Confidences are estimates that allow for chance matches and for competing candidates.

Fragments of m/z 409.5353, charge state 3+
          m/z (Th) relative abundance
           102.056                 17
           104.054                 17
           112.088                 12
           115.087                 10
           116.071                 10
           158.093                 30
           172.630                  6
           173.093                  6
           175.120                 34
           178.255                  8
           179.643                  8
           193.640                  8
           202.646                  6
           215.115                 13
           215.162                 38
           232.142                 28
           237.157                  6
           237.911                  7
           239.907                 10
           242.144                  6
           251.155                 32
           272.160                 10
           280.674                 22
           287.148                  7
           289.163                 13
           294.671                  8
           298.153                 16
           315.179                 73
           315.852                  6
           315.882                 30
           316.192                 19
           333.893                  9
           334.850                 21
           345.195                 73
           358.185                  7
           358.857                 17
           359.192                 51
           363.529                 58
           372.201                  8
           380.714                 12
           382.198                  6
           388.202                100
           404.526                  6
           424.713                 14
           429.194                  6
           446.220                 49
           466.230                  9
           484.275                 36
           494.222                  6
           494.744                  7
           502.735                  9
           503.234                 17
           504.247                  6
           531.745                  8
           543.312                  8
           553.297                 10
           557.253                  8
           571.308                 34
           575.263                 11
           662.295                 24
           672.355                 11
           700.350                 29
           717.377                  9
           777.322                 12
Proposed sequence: [+229.1629]-RDSEMM[+15.9949]GR
Certainty: very likely
Alternatives: [+229.1629]-RDSEM[+15.9949]MGR - long shot
Localization is not certain.
Molecular formula: C44[13C]4H84N15[15N]O17S2
Cleavages seen: 7 of 7
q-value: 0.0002
Protein match: Protein translocase subunit SecA (secA, Q24MT3)
Residues: 135-142
Protein's organism: Desulfitobacterium hafniense
Observed mass: 1225.584 Da
Residues whose order the peaks leave open: none
Peak assignments for the first candidate: imm E (102.056) | imm M (104.054) | imm R-NH3 (112.088) | y1-NH3+ (158.093) | y1+ (175.120) | b1++ (193.640) | y2-NH3+ (215.115) | y2+ (232.142) | b2++ (251.155) | b3++ (294.671) | y3-CH4SO+ (315.179) | b4++ (359.192) | p-CH4SO+++ (388.202) | b5++ (424.713) | y4-CH4SO+ (446.220) | b2-NH3+ (484.275) | b3-NH3+ (571.308) | y5-CH4SO+ (575.263) | y6-CH4SO+ (662.295) | b4-NH3+ (700.350) | b4+ (717.377) | y7-CH4SO+ (777.322)

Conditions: The sample originates from Desulfitobacterium hafniense DCB-2. Desulfitobacterium hafniense strain DCB-2 was grown in six conditions (pyruvate fermentation and five respiratory combinations of electron donors: pyruvate, lactate, H2; and acceptors: fumarate, the organohalide 3-chloro-4-hydroxyphenylacetate) to identify proteins linked to each energy metabolism. Triplicate cultures (18 samples) were split over two TMT10plex sets with a pooled bridge channel, each set fractionated into 12 OFF-Gel fractions. Conditions of this sample: strain: DCB-2; material: cells; extract: OFF-Gel peptide fraction; fraction: 07. Cleaved with trypsin. Setup: Orbitrap Fusion Lumos, HCD.